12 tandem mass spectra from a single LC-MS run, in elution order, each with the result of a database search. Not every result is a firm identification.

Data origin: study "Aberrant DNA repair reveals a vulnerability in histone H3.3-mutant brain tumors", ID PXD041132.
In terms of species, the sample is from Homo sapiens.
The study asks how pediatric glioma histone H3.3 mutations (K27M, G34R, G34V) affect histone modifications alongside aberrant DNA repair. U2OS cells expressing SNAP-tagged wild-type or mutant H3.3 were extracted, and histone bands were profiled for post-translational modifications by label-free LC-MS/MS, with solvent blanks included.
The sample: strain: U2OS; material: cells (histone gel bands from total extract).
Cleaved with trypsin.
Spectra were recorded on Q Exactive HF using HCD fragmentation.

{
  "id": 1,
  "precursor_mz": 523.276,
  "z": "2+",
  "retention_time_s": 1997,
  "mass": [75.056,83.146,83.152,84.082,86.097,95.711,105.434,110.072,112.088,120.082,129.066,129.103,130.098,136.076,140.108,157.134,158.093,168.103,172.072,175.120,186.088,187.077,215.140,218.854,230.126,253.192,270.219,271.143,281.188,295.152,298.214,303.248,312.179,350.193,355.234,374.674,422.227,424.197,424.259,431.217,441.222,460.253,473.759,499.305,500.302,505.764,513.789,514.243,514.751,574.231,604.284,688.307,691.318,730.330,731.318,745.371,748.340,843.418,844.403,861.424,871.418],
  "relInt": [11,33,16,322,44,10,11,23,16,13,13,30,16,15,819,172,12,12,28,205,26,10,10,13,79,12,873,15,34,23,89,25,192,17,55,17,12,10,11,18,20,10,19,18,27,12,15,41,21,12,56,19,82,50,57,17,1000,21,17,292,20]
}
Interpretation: K[Propionyl]LGSYEHR [leaning]; or [Propionyl]-KLGSYEHR [doubtful]
Too few site-determining ions to place the modification firmly.
Peak identities under the best match: 175.120 is y1, 312.179 is y2, 441.222 is y3, 604.284 is y4, 691.318 is y5, 748.340 is y6, 374.674 is y6 2+, 861.424 is y7, 431.217 is y7 2+, 298.214 is b2, 355.234 is b3, 158.093 is y1-NH3, 295.152 is y2-NH3, 424.197 is y3-NH3, 730.330 is y6-H2O, 731.318 is y6-NH3, 843.418 is y7-H2O, 844.403 is y7-NH3, 281.188 is b2-NH3, 424.259 is b4-H2O, 157.134 is a1, 270.219 is a2, 86.097 is imm. L/I, 110.072 is imm. H, 112.088 is imm. R-NH3, 136.076 is imm. Y

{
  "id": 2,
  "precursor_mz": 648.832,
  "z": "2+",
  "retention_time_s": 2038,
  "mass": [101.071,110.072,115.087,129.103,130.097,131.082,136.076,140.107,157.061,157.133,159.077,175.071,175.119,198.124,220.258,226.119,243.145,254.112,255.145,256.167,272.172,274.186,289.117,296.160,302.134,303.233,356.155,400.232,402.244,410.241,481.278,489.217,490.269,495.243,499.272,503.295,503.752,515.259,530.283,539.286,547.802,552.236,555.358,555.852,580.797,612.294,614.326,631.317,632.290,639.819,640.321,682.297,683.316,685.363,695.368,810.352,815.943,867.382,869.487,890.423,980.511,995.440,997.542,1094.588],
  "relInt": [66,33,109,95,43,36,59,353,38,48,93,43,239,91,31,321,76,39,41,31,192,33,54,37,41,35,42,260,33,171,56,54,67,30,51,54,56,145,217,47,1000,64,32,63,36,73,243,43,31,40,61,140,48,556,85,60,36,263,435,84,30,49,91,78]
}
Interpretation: SDPQK[Propionyl]AVDQPR [fairly confident]
Mods: propionylation on K5 | Molecular formula: C54H89N17O20 | Taxon: Homo sapiens
Peak identities: 175.119 is y1, 272.172 is y2, 400.232 is y3, 515.259 is y4, 614.326 is y5, 685.363 is y6, 869.487 is y7, 997.542 is y8, 499.272 is y8 2+, 1094.588 is y9, 547.802 is y9 2+, 612.294 is b5, 255.145 is y2-NH3, 980.511 is y8-NH3, 490.269 is y8-H2O 2+, 539.286 is y9-NH3 2+, 175.071 is a2, 639.819 is precursor-H2O 2+, 640.321 is precursor-NH3 2+, 198.124 is internal-PQ-CO, 226.119 is internal-PQ, 256.167 is internal-K[Propionyl]A, 410.241 is internal-PQK[Propionyl], 481.278 is internal-PQK[Propionyl]A, 695.368 is internal-PQK[Propionyl]AVD, 101.071 is imm. Q

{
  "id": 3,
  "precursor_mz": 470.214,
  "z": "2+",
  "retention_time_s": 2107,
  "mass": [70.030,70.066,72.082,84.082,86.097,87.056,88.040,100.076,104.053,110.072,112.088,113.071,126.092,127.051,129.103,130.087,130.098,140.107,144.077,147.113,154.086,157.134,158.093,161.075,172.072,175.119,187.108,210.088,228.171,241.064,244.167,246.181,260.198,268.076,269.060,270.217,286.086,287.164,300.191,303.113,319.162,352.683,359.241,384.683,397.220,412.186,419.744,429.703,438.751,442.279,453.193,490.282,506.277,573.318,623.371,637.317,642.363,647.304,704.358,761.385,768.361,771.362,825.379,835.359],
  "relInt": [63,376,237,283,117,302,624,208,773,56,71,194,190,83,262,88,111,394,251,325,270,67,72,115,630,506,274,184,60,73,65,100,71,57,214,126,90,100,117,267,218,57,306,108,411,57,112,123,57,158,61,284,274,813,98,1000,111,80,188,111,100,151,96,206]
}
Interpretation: NGMM[Oxidation]MK[Propionyl]R [tentative]; or NGMMM[Oxidation]K[Propionyl]R [tentative]
Too few site-determining ions to place the modification firmly.
Taxon: Homo sapiens
Peak identities under the best match: 175.119 is y1, 359.241 is y2, 490.282 is y3, 637.317 is y4, 319.162 is y4 2+, 768.361 is y5, 384.683 is y5 2+, 825.379 is y6, 172.072 is b2, 303.113 is b3, 158.093 is y1-NH3, 573.318 is y4-CH4SO, 287.164 is y4-CH4SO 2+, 704.358 is y5-CH4SO, 352.683 is y5-CH4SO 2+, 761.385 is y6-CH4SO, 286.086 is b3-NH3, 87.056 is a1, 144.077 is a2, 104.053 is imm. M, 112.088 is imm. R-NH3

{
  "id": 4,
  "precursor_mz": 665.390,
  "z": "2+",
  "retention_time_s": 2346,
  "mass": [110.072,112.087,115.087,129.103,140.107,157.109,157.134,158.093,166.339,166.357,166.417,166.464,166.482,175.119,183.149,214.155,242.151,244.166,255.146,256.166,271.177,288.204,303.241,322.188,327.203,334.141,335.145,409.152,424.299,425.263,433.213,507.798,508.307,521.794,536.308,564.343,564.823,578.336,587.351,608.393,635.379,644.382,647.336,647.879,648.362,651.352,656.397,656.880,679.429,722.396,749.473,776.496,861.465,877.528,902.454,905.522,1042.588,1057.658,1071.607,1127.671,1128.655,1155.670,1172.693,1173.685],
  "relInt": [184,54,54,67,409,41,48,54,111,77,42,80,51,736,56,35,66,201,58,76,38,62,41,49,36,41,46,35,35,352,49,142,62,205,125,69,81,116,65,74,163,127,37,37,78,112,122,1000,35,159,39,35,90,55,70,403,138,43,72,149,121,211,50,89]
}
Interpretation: K[Propionyl]GPIRAPEHLR [fairly confident]
Mods: propionylation on K1 | Molecular formula: C59H100N20O15 | Taxon: Homo sapiens
Peak identities: 175.119 is y1, 288.204 is y2, 425.263 is y3, 651.352 is y5, 722.396 is y6, 242.151 is b2, 608.393 is b5, 679.429 is b6, 905.522 is b8, 1042.588 is b9, 521.794 is b9 2+, 1155.670 is b10, 578.336 is b10 2+, 157.109 is y1-H2O, 158.093 is y1-NH3, 271.177 is y2-NH3, 861.465 is y7-NH3, 1071.607 is y9-NH3, 536.308 is y9-NH3 2+, 564.823 is y10-NH3 2+, 157.134 is a1, 214.155 is a2, 877.528 is a8, 1127.671 is a10, 656.880 is precursor-NH3 2+, 110.072 is imm. H, 112.087 is imm. R-NH3

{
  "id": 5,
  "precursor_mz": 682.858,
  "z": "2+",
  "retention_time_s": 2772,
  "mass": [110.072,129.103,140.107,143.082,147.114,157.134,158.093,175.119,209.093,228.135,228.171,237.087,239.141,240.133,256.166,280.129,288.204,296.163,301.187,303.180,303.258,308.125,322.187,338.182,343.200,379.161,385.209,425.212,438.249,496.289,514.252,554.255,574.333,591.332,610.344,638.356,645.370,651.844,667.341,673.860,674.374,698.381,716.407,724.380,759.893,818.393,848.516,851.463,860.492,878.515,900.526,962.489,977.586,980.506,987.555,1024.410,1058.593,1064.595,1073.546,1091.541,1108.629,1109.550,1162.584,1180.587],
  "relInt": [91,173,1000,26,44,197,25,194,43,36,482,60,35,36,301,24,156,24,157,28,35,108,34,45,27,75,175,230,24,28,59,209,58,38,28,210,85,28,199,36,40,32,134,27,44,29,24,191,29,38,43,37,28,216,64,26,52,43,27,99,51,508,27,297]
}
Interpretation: K[Propionyl]AEEK[Propionyl]LESYR [fairly confident]
Mods: propionylation on K1 and propionylation on K5 | Molecular formula: C60H97N15O21 | Taxon: Homo sapiens
Peak identities: 175.119 is y1, 338.182 is y2, 425.212 is y3, 554.255 is y4, 667.341 is y5, 851.463 is y6, 980.506 is y7, 1109.550 is y8, 1180.587 is y9, 256.166 is b2, 385.209 is b3, 514.252 is b4, 158.093 is y1-NH3, 962.489 is y7-H2O, 1091.541 is y8-H2O, 1162.584 is y9-H2O, 239.141 is b2-NH3, 157.134 is a1, 228.171 is a2

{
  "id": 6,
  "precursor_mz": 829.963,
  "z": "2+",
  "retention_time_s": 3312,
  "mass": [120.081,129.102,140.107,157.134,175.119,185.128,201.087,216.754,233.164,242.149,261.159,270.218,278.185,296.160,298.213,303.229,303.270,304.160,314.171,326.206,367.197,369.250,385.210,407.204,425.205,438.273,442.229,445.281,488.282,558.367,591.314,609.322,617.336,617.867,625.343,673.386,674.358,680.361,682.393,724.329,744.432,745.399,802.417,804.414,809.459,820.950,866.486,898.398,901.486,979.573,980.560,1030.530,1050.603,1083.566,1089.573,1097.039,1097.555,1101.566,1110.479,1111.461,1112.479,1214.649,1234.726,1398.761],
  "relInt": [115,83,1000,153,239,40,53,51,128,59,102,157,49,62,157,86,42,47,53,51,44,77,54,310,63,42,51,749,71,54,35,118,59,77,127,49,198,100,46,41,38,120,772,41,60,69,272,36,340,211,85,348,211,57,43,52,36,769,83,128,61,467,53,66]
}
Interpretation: FLK[Propionyl]IAEVGAGGNK[Propionyl]SR [fairly confident]
Mods: propionylation on K3 and propionylation on K13 | Molecular formula: C74H123N21O22 | Taxon: Homo sapiens
Peak identities: 175.119 is y1, 617.336 is y5, 674.358 is y6, 745.399 is y7, 802.417 is y8, 901.486 is y9, 1030.530 is y10, 1101.566 is y11, 1214.649 is y12, 1398.761 is y13, 261.159 is b2, 445.281 is b3, 558.367 is b4, 233.164 is a2, 157.134 is internal-IA-CO, 185.128 is internal-IA, 201.087 is internal-AE, 270.218 is internal-LK[Propionyl]-CO, 296.160 is internal-IAE-H2O, 298.213 is internal-LK[Propionyl], 314.171 is internal-IAE, 369.250 is internal-K[Propionyl]IA, 120.081 is imm. F

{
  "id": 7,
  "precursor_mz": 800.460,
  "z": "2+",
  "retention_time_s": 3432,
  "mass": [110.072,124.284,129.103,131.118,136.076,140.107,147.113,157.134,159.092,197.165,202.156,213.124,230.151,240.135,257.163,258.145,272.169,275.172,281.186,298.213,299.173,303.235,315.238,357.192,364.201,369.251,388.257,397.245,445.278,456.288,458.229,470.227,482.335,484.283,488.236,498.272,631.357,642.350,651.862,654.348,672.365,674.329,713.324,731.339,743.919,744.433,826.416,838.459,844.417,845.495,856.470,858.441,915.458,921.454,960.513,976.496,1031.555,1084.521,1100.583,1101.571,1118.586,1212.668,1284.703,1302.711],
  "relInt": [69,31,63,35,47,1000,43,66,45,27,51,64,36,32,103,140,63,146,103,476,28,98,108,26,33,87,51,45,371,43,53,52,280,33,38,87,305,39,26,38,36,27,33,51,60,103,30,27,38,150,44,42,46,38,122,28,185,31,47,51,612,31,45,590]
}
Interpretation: LK[Propionyl]K[Propionyl]SADTLWGIQK [fairly confident]
Mods: propionylation on K2 and propionylation on K3 | Molecular formula: C74H122N18O21 | Taxon: Homo sapiens
Peak identities: 147.113 is y1, 275.172 is y2, 388.257 is y3, 445.278 is y4, 631.357 is y5, 845.495 is y7, 960.513 is y8, 1031.555 is y9, 1118.586 is y10, 1302.711 is y11, 651.862 is y11 2+, 743.919 is y12 2+, 298.213 is b2, 482.335 is b3, 1212.668 is b10, 129.103 is y1-H2O, 257.163 is y2-H2O, 258.145 is y2-NH3, 1100.583 is y10-H2O, 1101.571 is y10-NH3, 1284.703 is y11-H2O, 281.186 is b2-NH3, 299.173 is internal-GIQ, 357.192 is internal-LWG, 369.251 is internal-K[Propionyl]K[Propionyl], 458.229 is internal-K[Propionyl]SAD, 159.092 is imm. W

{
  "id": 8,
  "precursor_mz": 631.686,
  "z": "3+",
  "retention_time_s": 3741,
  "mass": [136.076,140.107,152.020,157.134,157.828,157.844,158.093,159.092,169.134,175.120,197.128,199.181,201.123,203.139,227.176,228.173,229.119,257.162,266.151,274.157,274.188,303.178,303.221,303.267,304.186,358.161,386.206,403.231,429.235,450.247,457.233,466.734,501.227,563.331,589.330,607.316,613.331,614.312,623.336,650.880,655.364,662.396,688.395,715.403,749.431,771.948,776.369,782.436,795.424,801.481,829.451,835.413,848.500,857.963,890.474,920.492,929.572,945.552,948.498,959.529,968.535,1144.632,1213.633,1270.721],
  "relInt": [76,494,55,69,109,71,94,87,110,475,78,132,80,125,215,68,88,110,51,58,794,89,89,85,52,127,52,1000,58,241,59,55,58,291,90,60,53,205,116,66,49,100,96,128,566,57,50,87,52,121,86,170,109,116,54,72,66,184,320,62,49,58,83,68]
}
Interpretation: IGK[Propionyl]MHPDIPVSVIFGAR [fairly confident]
Mods: propionylation on K3 | Molecular formula: C87H141N23O22S | Taxon: Homo sapiens
Peak identities: 175.120 is y1, 303.178 is y3, 450.247 is y4, 563.331 is y5, 662.396 is y6, 749.431 is y7, 848.500 is y8, 945.552 is y9, 1270.721 is y12, 623.336 is b5, 835.413 is b7, 948.498 is b8, 158.093 is y1-NH3, 1213.633 is b11-H2O

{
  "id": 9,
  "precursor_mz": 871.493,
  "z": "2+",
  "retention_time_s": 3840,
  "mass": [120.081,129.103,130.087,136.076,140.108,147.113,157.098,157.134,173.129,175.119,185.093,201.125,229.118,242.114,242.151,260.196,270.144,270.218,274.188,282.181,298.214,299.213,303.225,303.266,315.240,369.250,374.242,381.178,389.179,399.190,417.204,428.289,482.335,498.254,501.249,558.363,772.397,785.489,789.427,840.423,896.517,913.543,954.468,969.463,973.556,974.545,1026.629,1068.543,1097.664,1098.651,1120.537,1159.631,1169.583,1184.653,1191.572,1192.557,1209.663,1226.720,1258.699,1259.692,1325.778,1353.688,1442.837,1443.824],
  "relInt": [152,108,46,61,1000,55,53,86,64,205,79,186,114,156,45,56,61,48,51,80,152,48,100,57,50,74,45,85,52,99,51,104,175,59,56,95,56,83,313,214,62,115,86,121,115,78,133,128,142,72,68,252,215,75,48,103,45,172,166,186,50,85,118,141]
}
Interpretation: DLSTVEALQNLK[Propionyl]NLK [fairly confident]
Mods: propionylation on K12 | Molecular formula: C76H132N20O26 | Taxon: Homo sapiens
Peak identities: 147.113 is y1, 260.196 is y2, 374.242 is y3, 558.363 is y4, 785.489 is y6, 913.543 is y7, 1026.629 is y8, 1097.664 is y9, 1226.720 is y10, 1325.778 is y11, 229.118 is b2, 417.204 is b4, 129.103 is y1-H2O, 130.087 is y1-NH3, 896.517 is y7-NH3, 1209.663 is y10-NH3, 399.190 is b4-H2O, 498.254 is b5-H2O, 789.427 is b14-H2O 2+, 201.125 is a2

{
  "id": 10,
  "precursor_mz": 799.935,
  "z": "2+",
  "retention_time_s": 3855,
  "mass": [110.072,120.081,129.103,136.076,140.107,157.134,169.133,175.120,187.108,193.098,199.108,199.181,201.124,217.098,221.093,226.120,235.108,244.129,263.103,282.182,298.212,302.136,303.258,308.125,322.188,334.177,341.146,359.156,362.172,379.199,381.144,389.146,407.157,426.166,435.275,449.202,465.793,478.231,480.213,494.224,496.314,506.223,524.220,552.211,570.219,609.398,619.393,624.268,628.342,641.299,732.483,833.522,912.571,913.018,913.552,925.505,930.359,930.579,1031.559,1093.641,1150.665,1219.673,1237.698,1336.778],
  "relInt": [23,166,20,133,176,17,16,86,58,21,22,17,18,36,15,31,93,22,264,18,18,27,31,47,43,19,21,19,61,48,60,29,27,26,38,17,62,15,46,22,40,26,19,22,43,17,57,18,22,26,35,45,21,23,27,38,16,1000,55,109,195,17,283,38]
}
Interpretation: FDVSGYPTLK[Propionyl]IFR [fairly confident]
Mods: propionylation on K10 | Molecular formula: C77H115N17O20 | Taxon: Homo sapiens
Peak identities: 175.120 is y1, 322.188 is y2, 435.275 is y3, 619.393 is y4, 732.483 is y5, 833.522 is y6, 930.579 is y7, 465.793 is y7 2+, 1093.641 is y8, 1150.665 is y9, 1237.698 is y10, 263.103 is b2, 362.172 is b3, 449.202 is b4, 506.223 is b5, 912.571 is y7-H2O, 913.552 is y7-NH3, 235.108 is a2, 334.177 is a3, 478.231 is a5, 187.108 is internal-VS, 193.098 is internal-GY-CO, 199.108 is internal-PT, 221.093 is internal-GY, 226.120 is internal-VSG-H2O, 244.129 is internal-VSG, 298.212 is internal-LK[Propionyl], 302.136 is internal-DVS, 308.125 is internal-SGY, 359.156 is internal-DVSG, 496.314 is internal-PTLK[Propionyl], 609.398 is internal-PTLK[Propionyl]I, 120.081 is imm. F, 136.076 is imm. Y

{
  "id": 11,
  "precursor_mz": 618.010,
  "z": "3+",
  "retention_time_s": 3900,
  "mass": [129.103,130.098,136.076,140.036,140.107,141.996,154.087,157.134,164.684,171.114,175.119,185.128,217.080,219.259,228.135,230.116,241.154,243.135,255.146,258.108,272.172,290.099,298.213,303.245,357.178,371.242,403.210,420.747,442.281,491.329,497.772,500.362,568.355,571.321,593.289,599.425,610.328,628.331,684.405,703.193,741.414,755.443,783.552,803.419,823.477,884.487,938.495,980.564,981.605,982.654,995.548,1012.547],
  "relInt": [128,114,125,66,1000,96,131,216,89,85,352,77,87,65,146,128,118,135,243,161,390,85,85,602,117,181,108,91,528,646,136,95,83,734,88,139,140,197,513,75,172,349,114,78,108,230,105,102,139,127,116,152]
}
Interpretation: LNESK[Propionyl]LVQEALEAVPR [fairly confident]
Mods: propionylation on K5 | Molecular formula: C81H138N22O27 | Taxon: Homo sapiens
Peak identities: 175.119 is y1, 272.172 is y2, 371.242 is y3, 442.281 is y4, 571.321 is y5, 684.405 is y6, 755.443 is y7, 884.487 is y8, 1012.547 is y9, 228.135 is b2, 357.178 is b3, 628.331 is b5, 741.414 is b6, 420.747 is b7 2+, 255.146 is y2-NH3, 497.772 is y9-H2O 2+, 610.328 is b5-H2O, 157.134 is internal-AL-CO, 171.114 is internal-AV, 185.128 is internal-AL, 217.080 is internal-ES, 230.116 is internal-QE-CO, 243.135 is internal-LE, 258.108 is internal-QE, 298.213 is internal-K[Propionyl]L

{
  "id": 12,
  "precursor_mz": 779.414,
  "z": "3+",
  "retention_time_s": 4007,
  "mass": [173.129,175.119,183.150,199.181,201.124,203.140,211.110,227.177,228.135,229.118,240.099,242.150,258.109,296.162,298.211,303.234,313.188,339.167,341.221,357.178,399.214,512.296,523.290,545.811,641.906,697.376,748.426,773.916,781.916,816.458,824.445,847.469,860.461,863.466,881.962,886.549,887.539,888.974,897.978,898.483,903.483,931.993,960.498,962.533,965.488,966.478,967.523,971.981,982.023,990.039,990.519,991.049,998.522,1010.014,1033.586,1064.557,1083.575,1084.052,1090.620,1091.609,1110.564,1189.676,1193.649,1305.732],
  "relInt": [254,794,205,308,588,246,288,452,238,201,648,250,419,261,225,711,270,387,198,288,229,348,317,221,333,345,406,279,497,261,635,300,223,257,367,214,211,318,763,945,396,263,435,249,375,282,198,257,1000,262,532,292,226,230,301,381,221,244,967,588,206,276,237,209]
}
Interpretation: EVQK[Propionyl]FTEDLVGSVVHVLSHR isolated at M+1 [fairly confident]
Mods: propionylation on K4 | Molecular formula: C104H167N29O32 | Taxon: Homo sapiens
Peak identities: 175.119 is y1, 399.214 is y3, 512.296 is y4, 748.426 is y6, 1033.586 is y9, 1090.620 is y10, 545.811 is y10 2+, 1189.676 is y11, 773.916 is y14 2+, 824.445 is y15 2+, 897.978 is y16 2+, 990.039 is y17 2+, 229.118 is b2, 357.178 is b3, 888.974 is y16-H2O 2+, 211.110 is b2-H2O, 339.167 is b3-H2O, 523.290 is b4-H2O, 903.483 is b16-H2O 2+, 960.498 is b17-NH3 2+, 201.124 is a2, 898.483 is y16 2+ isotope